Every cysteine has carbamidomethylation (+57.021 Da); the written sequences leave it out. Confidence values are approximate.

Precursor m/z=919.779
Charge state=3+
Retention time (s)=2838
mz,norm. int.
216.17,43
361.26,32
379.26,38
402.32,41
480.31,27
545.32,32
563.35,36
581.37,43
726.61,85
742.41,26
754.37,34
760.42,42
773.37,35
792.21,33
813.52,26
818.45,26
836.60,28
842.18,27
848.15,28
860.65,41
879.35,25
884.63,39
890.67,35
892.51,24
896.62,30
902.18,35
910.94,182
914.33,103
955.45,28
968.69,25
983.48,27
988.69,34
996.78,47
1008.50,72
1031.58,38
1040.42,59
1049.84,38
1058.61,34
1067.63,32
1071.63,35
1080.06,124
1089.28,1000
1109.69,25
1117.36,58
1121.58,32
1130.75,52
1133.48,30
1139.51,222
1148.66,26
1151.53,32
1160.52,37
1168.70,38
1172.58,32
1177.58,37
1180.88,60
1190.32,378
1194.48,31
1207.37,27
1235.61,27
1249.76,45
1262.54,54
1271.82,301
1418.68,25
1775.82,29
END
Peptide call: SKYTTPSGDTHFAAVTQFEATDARR
Match probability: 99%
Mods: none; Molecular formula: C119H181N35O41; Calculated monoisotopic mass: 2756.3154 Da; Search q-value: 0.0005; Source protein: Puromycin-sensitive aminopeptidase isoform X1 (NPEPPS, A0A6J0T2U7); Order not fixed by the main ion series: S1-K2, P6-G8, F12-F18, E19-D22, A23-R25
Ions assigned:
216.17,b2
361.26,b3-H2O
379.26,b3
402.32,y3
480.31,b4
563.35,b5-H2O
581.37,b5
726.61,y20+++
792.21,y14++
818.45,y7
860.65,y15++
910.94,y16++
968.69,y17++
1080.06,y20-H2O++
1089.28,y20++
1139.51,y21++
1177.58,y10-NH3
1190.32,y22++
1271.82,y23++

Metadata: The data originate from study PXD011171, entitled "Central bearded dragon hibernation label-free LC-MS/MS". Sample source (organism): Pogona vitticeps. The peptides result from digestion with trypsin. MS/MS acquired on Orbitrap Fusion Lumos. The fragment scans are low resolution (about ±0.5 m/z).